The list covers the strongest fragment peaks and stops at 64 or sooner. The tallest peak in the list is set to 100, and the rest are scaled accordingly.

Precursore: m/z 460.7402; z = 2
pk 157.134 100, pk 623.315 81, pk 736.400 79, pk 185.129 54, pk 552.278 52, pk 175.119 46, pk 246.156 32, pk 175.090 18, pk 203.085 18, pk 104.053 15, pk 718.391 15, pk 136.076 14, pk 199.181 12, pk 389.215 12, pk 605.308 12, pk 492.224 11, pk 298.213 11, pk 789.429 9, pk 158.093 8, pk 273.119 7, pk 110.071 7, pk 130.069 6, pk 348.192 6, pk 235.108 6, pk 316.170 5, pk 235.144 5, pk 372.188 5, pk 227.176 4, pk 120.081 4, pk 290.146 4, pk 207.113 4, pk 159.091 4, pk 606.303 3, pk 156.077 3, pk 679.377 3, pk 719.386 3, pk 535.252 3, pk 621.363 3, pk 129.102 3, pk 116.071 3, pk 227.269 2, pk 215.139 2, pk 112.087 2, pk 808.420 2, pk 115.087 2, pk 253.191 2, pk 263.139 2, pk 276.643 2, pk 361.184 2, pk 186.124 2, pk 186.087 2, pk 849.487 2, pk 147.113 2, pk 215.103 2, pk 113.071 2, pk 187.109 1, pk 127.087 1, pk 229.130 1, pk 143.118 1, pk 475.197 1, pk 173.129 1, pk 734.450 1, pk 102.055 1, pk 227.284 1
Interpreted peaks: 175.119 [y1+], 246.156 [y2+], 361.184 [y3+], 492.224 [y4+], 605.308 [y5+], 718.391 [y6+], 789.429 [y7+], 203.085 [b2+], 316.170 [b3+], 158.093 [y1-NH3+], 229.130 [y2-NH3+], 475.197 [y4-NH3+], 175.090 [a2+], 298.213 [internal ALI], 104.053 [imm(M)], 112.087 [imm(R-NH3)]
Suggested sequence: MALIMDAR, 0.50 or MALLMDAR, 0.50

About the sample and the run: Enzymatic digestion was performed using trypsin. The data were collected using HCD fragmentation.